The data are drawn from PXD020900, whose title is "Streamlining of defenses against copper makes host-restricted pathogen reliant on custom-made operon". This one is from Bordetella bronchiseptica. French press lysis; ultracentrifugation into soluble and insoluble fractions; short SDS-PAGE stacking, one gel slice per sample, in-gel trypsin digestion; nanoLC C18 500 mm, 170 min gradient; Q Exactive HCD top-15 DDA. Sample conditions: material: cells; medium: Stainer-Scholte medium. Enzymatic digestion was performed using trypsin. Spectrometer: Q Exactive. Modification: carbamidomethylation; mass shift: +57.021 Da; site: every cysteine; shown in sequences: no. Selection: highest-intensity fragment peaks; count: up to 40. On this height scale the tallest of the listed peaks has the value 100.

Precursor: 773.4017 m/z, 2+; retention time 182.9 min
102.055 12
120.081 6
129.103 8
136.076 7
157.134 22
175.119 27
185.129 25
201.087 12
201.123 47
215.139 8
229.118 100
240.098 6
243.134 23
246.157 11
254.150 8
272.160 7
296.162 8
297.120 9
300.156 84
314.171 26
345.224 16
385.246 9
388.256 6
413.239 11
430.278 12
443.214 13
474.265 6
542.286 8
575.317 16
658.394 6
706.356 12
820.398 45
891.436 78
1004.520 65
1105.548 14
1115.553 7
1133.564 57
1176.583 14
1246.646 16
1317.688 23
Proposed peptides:
1. VEALELANMTEVAR - 0.99
Molecular formula: C65H112N18O23S | Error: +1.3 ppm | Share of listed intensity explained: 89% | Bonds covered: 12 of 13 | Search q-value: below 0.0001 | Stretches of unproven order: V1-E2
Fragment assignments:
102.055 12 E immonium
120.081 6 ?
129.103 8 ?
136.076 7 ?
157.134 22 AL-CO internal
175.119 27 y1
185.129 25 AL internal
201.087 12 EA internal
201.123 47 a2
215.139 8 LE-CO internal
229.118 100 b2
240.098 6 ?
243.134 23 LE internal
246.157 11 y2
254.150 8 ?
272.160 7 a3
296.162 8 EAL-H2O internal
297.120 9 ?
300.156 84 b3
314.171 26 EAL internal
345.224 16 y3
385.246 9 a4
388.256 6 ?
413.239 11 b4
430.278 12 ?
443.214 13 EALE internal
474.265 6 y4
542.286 8 b5
575.317 16 y5
658.394 6 ?
706.356 12 y6
820.398 45 y7
891.436 78 y8
1004.520 65 y9
1105.548 14 ?
1115.553 7 y10-H2O
1133.564 57 y10
1176.583 14 ?
1246.646 16 y11
1317.688 23 y12